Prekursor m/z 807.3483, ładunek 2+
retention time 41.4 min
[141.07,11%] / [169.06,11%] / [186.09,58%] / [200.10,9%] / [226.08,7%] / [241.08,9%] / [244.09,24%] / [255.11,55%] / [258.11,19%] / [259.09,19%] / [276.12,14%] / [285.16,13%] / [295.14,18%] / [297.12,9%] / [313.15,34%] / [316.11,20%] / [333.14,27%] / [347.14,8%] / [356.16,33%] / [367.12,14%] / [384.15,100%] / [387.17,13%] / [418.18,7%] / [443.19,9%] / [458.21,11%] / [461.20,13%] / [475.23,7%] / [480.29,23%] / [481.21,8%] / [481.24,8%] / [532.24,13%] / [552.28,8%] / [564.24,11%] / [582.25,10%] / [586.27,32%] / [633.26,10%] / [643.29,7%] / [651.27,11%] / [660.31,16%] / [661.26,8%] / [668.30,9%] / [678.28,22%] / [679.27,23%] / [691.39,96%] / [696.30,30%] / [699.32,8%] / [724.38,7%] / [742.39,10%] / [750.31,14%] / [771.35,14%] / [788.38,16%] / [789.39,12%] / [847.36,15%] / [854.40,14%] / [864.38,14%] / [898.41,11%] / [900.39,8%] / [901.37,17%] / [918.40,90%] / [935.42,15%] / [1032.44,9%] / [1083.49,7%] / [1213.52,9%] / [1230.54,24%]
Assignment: [Delta:H(2)C(2)]-GGNEPTNPAAM[Oxidation]AQGQE, probability 0.85
Modifications: an acetaldehyde adduct on the N-terminus and oxidation on M11 | Theoretical neutral mass: 1612.6787 Da | Error: +2.0 ppm | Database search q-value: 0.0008 | From protein: T-complex protein 1 subunit gamma (CCT3, P48605) | Residues: 529-544 | Measured neutral mass: 1612.682 Da | Stretches of unproven order: G1-G2, P8-A9, Q15-E16
Marked peaks:
[141.07,11%] b2 / [169.06,11%] ? / [186.09,58%] internal-QG / [200.10,9%] internal-AQ / [226.08,7%] internal-NE-H2O / [241.08,9%] ? / [244.09,24%] internal-NE / [255.11,55%] b3 / [258.11,19%] y2-H2O / [259.09,19%] y2-NH3 / [276.12,14%] y2 / [285.16,13%] ? / [295.14,18%] internal-PTN-H2O / [297.12,9%] ? / [313.15,34%] internal-PTN / [316.11,20%] y3-NH3 / [333.14,27%] y3 / [347.14,8%] internal-M[Oxidation]AQ / [356.16,33%] a4 / [367.12,14%] b4-NH3 / [384.15,100%] b4 / [387.17,13%] internal-PAAM[Oxidation] / [418.18,7%] internal-AM[Oxidation]AQ / [443.19,9%] y4-H2O / [458.21,11%] internal-PAAM[Oxidation]A / [461.20,13%] y4 / [475.23,7%] ? / [480.29,23%] ? / [481.21,8%] b5 / [481.24,8%] internal-PTNPA / [532.24,13%] y5 / [552.28,8%] internal-PTNPAA / [564.24,11%] b6-H2O / [582.25,10%] b6 / [586.27,32%] internal-PAAM[Oxidation]AQ / [633.26,10%] ? / [643.29,7%] ? / [651.27,11%] ? / [660.31,16%] ? / [661.26,8%] y6-H2O / [668.30,9%] a7 / [678.28,22%] b7-H2O / [679.27,23%] y6 / [691.39,96%] ? / [696.30,30%] b7 / [699.32,8%] ? / [724.38,7%] ? / [742.39,10%] ? / [750.31,14%] y7 / [771.35,14%] ? / [788.38,16%] ? / [789.39,12%] ? / [847.36,15%] b9-NH3 / [854.40,14%] y9-CH4SO / [864.38,14%] b9 / [898.41,11%] ? / [900.39,8%] y9-H2O / [901.37,17%] y9-NH3 / [918.40,90%] y9 / [935.42,15%] b10 / [1032.44,9%] y10 / [1083.49,7%] ? / [1213.52,9%] y12-NH3 / [1230.54,24%] y12

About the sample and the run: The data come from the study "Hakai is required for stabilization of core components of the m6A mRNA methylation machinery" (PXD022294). In terms of species, the sample is from Drosophila melanogaster. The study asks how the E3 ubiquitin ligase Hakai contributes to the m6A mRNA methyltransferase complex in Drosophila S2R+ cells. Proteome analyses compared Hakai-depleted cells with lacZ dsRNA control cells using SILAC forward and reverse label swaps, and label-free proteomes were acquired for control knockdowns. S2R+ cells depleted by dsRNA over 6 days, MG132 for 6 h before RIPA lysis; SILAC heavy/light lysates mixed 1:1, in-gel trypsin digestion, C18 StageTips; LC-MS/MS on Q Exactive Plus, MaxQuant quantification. Enzyme used for proteolysis: trypsin. Precursors were fragmented using HCD; instrument: Q Exactive Plus.